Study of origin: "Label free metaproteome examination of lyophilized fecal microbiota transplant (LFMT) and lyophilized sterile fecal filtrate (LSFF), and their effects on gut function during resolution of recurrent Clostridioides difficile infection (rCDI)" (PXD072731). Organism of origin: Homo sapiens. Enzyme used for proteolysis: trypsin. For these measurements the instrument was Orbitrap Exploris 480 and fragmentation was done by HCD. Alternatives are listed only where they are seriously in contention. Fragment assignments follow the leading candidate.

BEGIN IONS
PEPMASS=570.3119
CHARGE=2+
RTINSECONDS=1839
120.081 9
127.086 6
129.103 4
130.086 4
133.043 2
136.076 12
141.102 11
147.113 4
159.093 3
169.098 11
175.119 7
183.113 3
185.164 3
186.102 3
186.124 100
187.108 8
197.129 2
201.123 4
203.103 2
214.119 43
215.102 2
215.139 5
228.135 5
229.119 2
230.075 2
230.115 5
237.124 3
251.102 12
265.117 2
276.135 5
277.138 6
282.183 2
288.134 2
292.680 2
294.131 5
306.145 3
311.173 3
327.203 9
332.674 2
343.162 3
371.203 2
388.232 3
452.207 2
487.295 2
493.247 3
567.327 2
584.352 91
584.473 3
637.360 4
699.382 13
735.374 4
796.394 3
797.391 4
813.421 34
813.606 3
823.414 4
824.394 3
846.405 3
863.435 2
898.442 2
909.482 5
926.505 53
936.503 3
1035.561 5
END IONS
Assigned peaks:
mz,ion
175.12,y1
388.23,y3
487.30,y4
584.35,y5
292.68,y5++
699.38,y6
813.42,y7
926.51,y8
214.12,b2
327.20,b3
371.20,y3-NH3
567.33,y5-NH3
796.39,y7-NH3
909.48,y8-NH3
735.37,b7-NH3
186.12,a2
197.13,internal PV
228.14,internal LN
230.08,internal ND
311.17,internal PVN
343.16,internal LND
Candidates:
  NVLNDPVNVR (prob. 0.99)
Molecular formula: C48H82N16O16 | Calculated mass: 1138.6095 Da | Error: -0.2 ppm | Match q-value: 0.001 | Precursor neutral mass: 1138.609 Da | Specificity: one end was not made by the enzyme